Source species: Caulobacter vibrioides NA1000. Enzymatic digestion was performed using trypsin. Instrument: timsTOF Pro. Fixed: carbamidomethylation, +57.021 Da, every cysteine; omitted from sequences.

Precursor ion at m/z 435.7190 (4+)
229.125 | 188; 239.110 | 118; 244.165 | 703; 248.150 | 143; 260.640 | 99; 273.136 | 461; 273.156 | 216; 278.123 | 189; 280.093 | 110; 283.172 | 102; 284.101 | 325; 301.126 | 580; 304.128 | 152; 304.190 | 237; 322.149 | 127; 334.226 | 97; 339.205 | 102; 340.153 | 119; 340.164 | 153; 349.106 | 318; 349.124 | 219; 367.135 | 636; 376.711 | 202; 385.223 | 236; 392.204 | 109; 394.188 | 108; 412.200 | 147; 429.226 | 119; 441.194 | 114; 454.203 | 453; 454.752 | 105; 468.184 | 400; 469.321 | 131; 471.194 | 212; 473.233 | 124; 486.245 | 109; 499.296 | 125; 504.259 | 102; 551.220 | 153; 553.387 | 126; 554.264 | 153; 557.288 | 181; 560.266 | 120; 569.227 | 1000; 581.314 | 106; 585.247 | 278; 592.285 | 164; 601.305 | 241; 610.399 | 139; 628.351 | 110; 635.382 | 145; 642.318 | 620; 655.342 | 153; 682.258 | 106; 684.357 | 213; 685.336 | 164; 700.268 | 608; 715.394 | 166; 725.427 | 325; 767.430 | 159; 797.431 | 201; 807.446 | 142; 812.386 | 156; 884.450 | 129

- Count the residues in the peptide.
  The peptide is 15 residues long.

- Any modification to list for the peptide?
  No, there is none to report.

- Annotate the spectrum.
  y2 +PK 244.165
y4 +ND 473.233
y7 +TTH 812.386
b2 +YH 301.126
b3 +K 429.226
b6 +PTG 684.357
b7 +L 797.431
y5-H2O 592.285
b3-NH3 412.200
a2 273.136
int(HND) 367.135
int(TTHN) 454.203
int(THND) 468.184

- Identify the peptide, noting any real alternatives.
  #1 YHKPTGLMTTHNDPK	0.99